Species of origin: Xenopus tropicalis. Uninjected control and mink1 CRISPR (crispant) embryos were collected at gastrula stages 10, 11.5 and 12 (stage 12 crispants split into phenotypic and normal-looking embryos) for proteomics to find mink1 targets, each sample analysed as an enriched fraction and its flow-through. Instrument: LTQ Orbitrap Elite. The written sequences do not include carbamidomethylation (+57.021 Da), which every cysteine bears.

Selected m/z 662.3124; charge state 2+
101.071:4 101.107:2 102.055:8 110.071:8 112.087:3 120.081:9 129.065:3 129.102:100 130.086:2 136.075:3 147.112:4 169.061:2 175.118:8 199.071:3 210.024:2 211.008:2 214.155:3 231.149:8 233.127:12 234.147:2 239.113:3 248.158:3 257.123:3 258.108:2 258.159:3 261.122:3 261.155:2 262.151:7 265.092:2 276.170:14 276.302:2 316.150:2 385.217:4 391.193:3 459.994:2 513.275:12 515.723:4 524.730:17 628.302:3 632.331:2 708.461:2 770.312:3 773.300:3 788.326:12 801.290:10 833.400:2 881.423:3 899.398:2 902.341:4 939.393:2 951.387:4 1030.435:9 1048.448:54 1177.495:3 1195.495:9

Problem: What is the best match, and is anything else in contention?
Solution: KFPYCDGAHTK
Estimated confidence: 0.99

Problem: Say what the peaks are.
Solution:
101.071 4 GA-CO internal
101.107 2 a1+
102.055 8 unassigned
110.071 8 imm. H
112.087 3 unassigned
120.081 9 imm. F
129.065 3 GA internal
129.102 100 y1-H2O+
130.086 2 y1-NH3+
136.075 3 imm. Y
147.112 4 y1+
169.061 2 unassigned
175.118 8 unassigned
199.071 3 unassigned
210.024 2 unassigned
211.008 2 unassigned
214.155 3 unassigned
231.149 8 unassigned
233.127 12 PY-CO internal
234.147 2 unassigned
239.113 3 HT internal
248.158 3 y2+
257.123 3 unassigned
258.108 2 unassigned
258.159 3 b2-H2O+
261.122 3 PY internal
261.155 2 unassigned
262.151 7 unassigned
265.092 2 unassigned
276.170 14 b2+
276.302 2 unassigned
316.150 2 unassigned
385.217 4 y3+
391.193 3 unassigned
459.994 2 unassigned
513.275 12 y5+
515.723 4 y9-H2O++
524.730 17 y9++
628.302 3 y6+
632.331 2 unassigned
708.461 2 unassigned
770.312 3 y7-H2O+
773.300 3 unassigned
788.326 12 y7+
801.290 10 unassigned
833.400 2 unassigned
881.423 3 unassigned
899.398 2 unassigned
902.341 4 unassigned
939.393 2 b8+
951.387 4 y8+
1030.435 9 y9-H2O+
1048.448 54 y9+
1177.495 3 b10+
1195.495 9 y10+